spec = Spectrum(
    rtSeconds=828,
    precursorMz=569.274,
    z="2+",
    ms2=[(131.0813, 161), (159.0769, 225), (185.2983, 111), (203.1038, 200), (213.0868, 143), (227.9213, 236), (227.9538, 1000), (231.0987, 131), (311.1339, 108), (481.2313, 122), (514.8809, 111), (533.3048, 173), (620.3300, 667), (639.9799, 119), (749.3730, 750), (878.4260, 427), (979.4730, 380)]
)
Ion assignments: 131.0813 (a2) | 159.0769 (b2) | 203.1038 (int(TE-CO)) | 213.0868 (int(TE-H2O)) | 231.0987 (int(TE)) | 481.2313 (y9-H2O++) | 533.3048 (y5) | 620.3300 (y6) | 749.3730 (y7) | 878.4260 (y8) | 979.4730 (y9)
Candidate: SATEQ[+0.9840]SGTSIR (secure)
Mods: deamidation on Q5
Elemental formula: C44H76N14O21
Explained intensity: 67%
Bond coverage: 5 of 10
Neutral mass: 1136.533 Da

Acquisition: Organisms in this study: Mus musculus and Heterocephalus glaber. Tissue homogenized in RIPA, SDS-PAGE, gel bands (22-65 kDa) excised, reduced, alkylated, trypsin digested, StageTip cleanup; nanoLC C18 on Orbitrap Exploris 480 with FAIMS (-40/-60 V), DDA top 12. The protein sample was treated with trypsin for digestion. Fragmentation was carried out by HCD, with Orbitrap Exploris 480 as the instrument.